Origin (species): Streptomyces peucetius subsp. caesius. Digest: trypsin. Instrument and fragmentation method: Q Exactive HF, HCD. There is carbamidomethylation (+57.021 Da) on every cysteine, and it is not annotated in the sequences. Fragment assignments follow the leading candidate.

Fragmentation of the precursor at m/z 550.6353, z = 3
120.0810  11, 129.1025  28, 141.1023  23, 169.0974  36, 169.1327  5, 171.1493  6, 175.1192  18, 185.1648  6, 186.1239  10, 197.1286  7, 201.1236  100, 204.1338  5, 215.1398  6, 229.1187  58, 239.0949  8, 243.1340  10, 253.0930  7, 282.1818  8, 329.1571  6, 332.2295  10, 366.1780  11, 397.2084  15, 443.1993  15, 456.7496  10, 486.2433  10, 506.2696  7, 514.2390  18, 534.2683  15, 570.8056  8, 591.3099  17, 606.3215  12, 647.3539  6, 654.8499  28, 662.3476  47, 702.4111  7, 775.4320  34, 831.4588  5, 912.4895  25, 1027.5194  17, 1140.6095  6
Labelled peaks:
m/z 175.12: y1
m/z 591.31: y5
m/z 662.35: y6
m/z 775.43: y7
m/z 912.49: y8
m/z 456.75: y8^2
m/z 1027.52: y9
m/z 1140.61: y10
m/z 570.81: y10^2
m/z 606.32: y11^2
m/z 654.85: y12^2
m/z 229.12: b2
m/z 201.12: a2
m/z 141.10: internal-PA-CO
m/z 169.10: internal-PA
m/z 215.14: internal-LE-CO
m/z 243.13: internal-LE
m/z 253.09: internal-DH
m/z 282.18: internal-IPA
m/z 366.18: internal-LDH
m/z 397.21: internal-PALD
m/z 534.27: internal-PALDH
m/z 647.35: internal-PALDHL
Suggested sequence: DLIPALDHLASSLER
Probability correct: 99%
Bond coverage: 10 of 14 | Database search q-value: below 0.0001 | Neutral mass: 1648.884 Da | Stretches of unproven order: D1-L2, S11-E14